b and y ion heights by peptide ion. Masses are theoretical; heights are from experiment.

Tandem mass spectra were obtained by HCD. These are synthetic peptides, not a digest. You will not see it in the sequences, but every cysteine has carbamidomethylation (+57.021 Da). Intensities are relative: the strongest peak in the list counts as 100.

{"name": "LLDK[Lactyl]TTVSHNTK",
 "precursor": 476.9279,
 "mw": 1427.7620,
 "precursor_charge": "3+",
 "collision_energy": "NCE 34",
 "mz_values": [147.1128, 181.6053, 227.1754, 248.1605, 293.6508, 362.2034, 499.2623, 544.2908, 586.2944, 601.8042, 658.3463, 685.3628, 786.4105, 887.4581, 1087.5742],
 "intensity_values": [100, 19, 27, 12, 8, 35, 26, 15, 69, 23, 9, 46, 58, 78, 9],
 "ann": ["y1", "y3^2", "b2", "y2", "y5^2", "y3", "y4", "y9^2", "y5", "y10^2", "y11^2", "y6", "y7", "y8", "y9"]}

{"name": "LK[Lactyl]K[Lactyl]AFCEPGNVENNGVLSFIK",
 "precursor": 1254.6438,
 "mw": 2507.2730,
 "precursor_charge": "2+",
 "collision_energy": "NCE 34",
 "mz_values": [147.1128, 260.1969, 314.2074, 407.2653, 494.2973, 514.3235, 585.3607, 607.3813, 706.4498, 732.4291, 744.3963, 763.4713, 877.5142, 991.5571, 1120.5997, 1219.6681, 1333.7111, 1390.7325, 1487.7853, 1616.8279],
 "intensity_values": [18, 19, 84, 10, 41, 92, 31, 34, 5, 8, 8, 17, 14, 25, 31, 11, 6, 9, 100, 14],
 "ann": ["y1", "y2", "b2", "y3", "y4", "b3", "b4", "y5", "y6", "b5", "y14^2", "y7", "y8", "y9", "y10", "y11", "y12", "y13", "y14", "y15"]}

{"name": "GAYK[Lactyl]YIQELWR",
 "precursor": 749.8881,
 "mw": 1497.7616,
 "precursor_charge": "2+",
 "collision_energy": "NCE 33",
 "mz_values": [129.0659, 175.1190, 292.1292, 361.1983, 474.2823, 492.2453, 603.3250, 604.3271, 655.3086, 685.8588, 731.3835, 768.3926, 844.4676, 1007.5309, 1025.4939, 1207.6470, 1370.7103],
 "intensity_values": [1, 12, 8, 14, 11, 8, 12, 4, 4, 1, 31, 1, 49, 100, 1, 25, 4],
 "ann": ["b2", "y1", "b3", "y2", "y3", "b4", "y4", "y8^2", "b5", "y9^2", "y5", "b6", "y6", "y7", "b8", "y8", "y9"]}

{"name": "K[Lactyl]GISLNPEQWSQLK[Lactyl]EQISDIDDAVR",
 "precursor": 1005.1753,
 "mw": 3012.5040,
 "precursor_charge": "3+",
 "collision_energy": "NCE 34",
 "mz_values": [175.1190, 258.1448, 274.1874, 345.2245, 371.2289, 458.2609, 460.2514, 520.2745, 571.3450, 575.2784, 613.3142, 656.8303, 685.3879, 688.3624, 777.4016, 782.4407, 803.3893, 890.4214, 911.4833, 1003.5055, 1039.5419, 1116.5426, 1131.5641, 1225.6212, 1260.6067, 1312.6532, 1440.7118, 1460.7228, 1553.7958, 1573.8068, 1701.8654, 1788.8973],
 "intensity_values": [23, 13, 6, 29, 22, 8, 26, 1, 3, 21, 2, 1, 20, 34, 2, 1, 25, 100, 7, 43, 11, 4, 27, 6, 44, 3, 5, 23, 8, 8, 2, 2],
 "ann": ["y1", "b2", "y2", "y3", "b3", "b4", "y4", "b9^2", "b5", "y5", "b10^2", "b11^2", "b6", "y6", "b13^2", "b7", "y7", "y8", "b8", "y9", "b9", "y18^2", "y10", "b10", "y11", "b11", "b12", "y12", "b13", "y13", "y14", "y15"]}

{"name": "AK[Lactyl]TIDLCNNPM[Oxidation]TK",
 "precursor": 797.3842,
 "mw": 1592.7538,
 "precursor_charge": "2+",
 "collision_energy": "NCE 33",
 "mz_values": [147.1128, 248.1605, 272.1605, 373.2082, 395.1959, 492.2487, 606.2916, 720.3345, 761.8657, 1102.5198],
 "intensity_values": [27, 11, 100, 65, 5, 69, 19, 17, 6, 16],
 "ann": ["y1", "y2", "b2", "b3", "y3", "y4", "y5", "y6", "y12^2", "b9"]}

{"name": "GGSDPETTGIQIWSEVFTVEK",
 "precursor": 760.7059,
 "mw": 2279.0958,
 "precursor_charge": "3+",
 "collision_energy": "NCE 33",
 "mz_values": [115.0502, 147.1128, 202.0822, 276.1554, 317.1092, 375.2238, 476.2715, 543.2045, 623.3399, 722.4083, 802.3214, 851.4509, 915.4054, 938.4829, 1043.4640, 1124.5623, 1156.5481, 1237.6464, 1365.7048],
 "intensity_values": [11, 56, 18, 22, 32, 25, 28, 13, 48, 37, 30, 25, 30, 100, 41, 71, 13, 25, 14],
 "ann": ["b2", "y1", "b3", "y2", "b4", "y3", "y4", "b6", "y5", "y6", "b9", "y7", "b10", "y8", "b11", "y9", "b12", "y10", "y11"]}

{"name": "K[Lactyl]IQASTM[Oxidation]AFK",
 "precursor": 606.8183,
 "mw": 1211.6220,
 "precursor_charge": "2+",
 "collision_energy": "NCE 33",
 "mz_values": [147.1128, 294.1812, 314.2074, 365.2183, 442.2660, 512.2537, 513.3031, 613.3014, 700.3334, 771.3705, 899.4291, 1012.5132, 1066.5238],
 "intensity_values": [75, 50, 90, 53, 7, 19, 10, 23, 64, 100, 33, 17, 10],
 "ann": ["y1", "y2", "b2", "y3", "b3", "y4", "b4", "y5", "y6", "y7", "y8", "y9", "b9"]}

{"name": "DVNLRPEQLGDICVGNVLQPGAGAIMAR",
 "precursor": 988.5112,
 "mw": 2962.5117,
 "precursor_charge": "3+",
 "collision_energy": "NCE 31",
 "mz_values": [175.1190, 215.1026, 246.1561, 329.1456, 377.1966, 422.2289, 442.2296, 476.7460, 490.2806, 533.2880, 561.3177, 561.7988, 598.3307, 618.3392, 619.3122, 675.8542, 689.3763, 746.3978, 755.8696, 824.4261, 833.9145, 843.4506, 863.9582, 890.9360, 940.4702, 952.4847, 971.5091, 997.0122, 1061.0415, 1065.5687, 1070.5537, 1084.5931, 1122.5902, 1183.6616, 1237.6172, 1237.6265, 1297.7045, 1350.7012, 1354.7260, 1453.7944, 1510.7318, 1613.8251, 1666.8218, 1841.9360, 1879.9331],
 "intensity_values": [5, 3, 3, 6, 3, 13, 3, 1, 7, 3, 2, 1, 18, 5, 4, 5, 2, 5, 4, 6, 3, 100, 1, 2, 12, 6, 27, 1, 1, 6, 1, 33, 2, 2, 14, 14, 4, 10, 8, 1, 2, 1, 1, 1, 1],
 "ann": ["y1", "b2", "y2", "b3", "y3", "y9^2", "b4", "b8^2", "y4", "b9^2", "y5", "b10^2", "b5", "y6", "b11^2", "b12^2", "y7", "y8", "b13^2", "b7", "b15^2", "y9", "y17^2", "b16^2", "b17^2", "b8", "y10", "b18^2", "b19^2", "b9", "y21^2", "y11", "b10", "y12", "b11", "b24^2", "y13", "b12", "y14", "y15", "b13", "y16", "b15", "y18", "b17"]}

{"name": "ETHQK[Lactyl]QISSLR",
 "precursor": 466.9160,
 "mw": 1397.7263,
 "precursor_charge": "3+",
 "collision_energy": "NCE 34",
 "mz_values": [175.1190, 288.2030, 375.2350, 452.2665, 462.2671, 575.3511, 696.3311, 703.4097, 824.3897],
 "intensity_values": [46, 10, 21, 4, 100, 43, 13, 7, 9],
 "ann": ["y1", "y2", "y3", "y7^2", "y4", "y5", "b5", "y6", "b6"]}

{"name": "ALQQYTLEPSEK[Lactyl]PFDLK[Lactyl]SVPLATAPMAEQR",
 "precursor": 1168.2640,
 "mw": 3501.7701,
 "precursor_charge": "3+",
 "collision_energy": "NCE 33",
 "mz_values": [175.1190, 185.1284, 303.1775, 313.1870, 441.2456, 604.3090, 731.3505, 802.3876, 818.4407, 903.4353, 947.4833, 974.4724, 1087.5564, 1184.6093, 1186.6119, 1283.6776, 1370.7097, 1570.8258, 1595.8025, 1659.8318],
 "intensity_values": [15, 3, 8, 7, 2, 3, 27, 11, 2, 13, 4, 17, 4, 100, 15, 5, 11, 4, 5, 3],
 "ann": ["y1", "b2", "y2", "b3", "b4", "b5", "y6", "y7", "b7", "y8", "b8", "y9", "y10", "y11", "y20^2", "y12", "y13", "y14", "y27^2", "y28^2"]}

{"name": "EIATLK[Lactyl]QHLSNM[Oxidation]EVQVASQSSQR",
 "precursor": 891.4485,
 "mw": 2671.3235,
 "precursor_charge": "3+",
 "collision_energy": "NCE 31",
 "mz_values": [175.1190, 243.1339, 303.1775, 390.2096, 415.2187, 431.7225, 477.2416, 528.3028, 597.3299, 605.3002, 654.3513, 692.3322, 727.8690, 728.4189, 763.3693, 792.3903, 862.4377, 905.9538, 908.9340, 972.9633, 990.4963, 993.5364, 1073.0212, 1089.5647, 1106.6205, 1129.5634, 1180.0872, 1193.6525, 1215.6057, 1218.6073, 1307.6954, 1365.6427, 1454.7308, 1566.7177, 1583.7734, 1679.8018, 1682.8418, 1909.9688],
 "intensity_values": [25, 30, 2, 6, 10, 1, 27, 3, 1, 18, 6, 60, 1, 1, 100, 8, 54, 3, 9, 2, 68, 5, 10, 19, 1, 9, 3, 5, 12, 2, 2, 2, 2, 1, 1, 3, 1, 1],
 "ann": ["y1", "b2", "y2", "y3", "b4", "y8^2", "y4", "b5", "b10^2", "y5", "b11^2", "y6", "b12^2", "b6", "y7", "b13^2", "y8", "b15^2", "y16^2", "y17^2", "y9", "b8", "y18^2", "y10", "b9", "y19^2", "y20^2", "b10", "y21^2", "y11", "b11", "y12", "b12", "y14", "b13", "y15", "b14", "b16"]}

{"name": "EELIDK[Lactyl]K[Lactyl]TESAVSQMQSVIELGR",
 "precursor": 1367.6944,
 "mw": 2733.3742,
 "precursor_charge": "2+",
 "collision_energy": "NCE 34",
 "mz_values": [175.1190, 232.1404, 259.0925, 345.2245, 372.1765, 474.2671, 773.4516, 901.5101, 1247.6412, 1346.7097, 1504.7788, 1734.8690],
 "intensity_values": [56, 37, 65, 57, 41, 41, 39, 30, 100, 37, 41, 38],
 "ann": ["y1", "y2", "b2", "y3", "b3", "y4", "y7", "y8", "y11", "y12", "y14", "y16"]}

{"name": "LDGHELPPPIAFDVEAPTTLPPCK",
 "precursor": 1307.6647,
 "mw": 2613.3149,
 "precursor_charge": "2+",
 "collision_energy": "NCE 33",
 "mz_values": [229.1183, 307.1435, 404.1962, 423.1987, 501.2490, 552.2413, 665.3253, 762.3781, 913.4811, 926.9793, 975.5057, 1212.6293, 1630.8112, 1852.9513, 1950.0042],
 "intensity_values": [6, 8, 15, 19, 100, 68, 50, 9, 20, 7, 17, 13, 6, 8, 12],
 "ann": ["b2", "y2", "y3", "b4", "y4", "b5", "b6", "b7", "y8", "y17^2", "y18^2", "y11", "b15", "y17", "y18"]}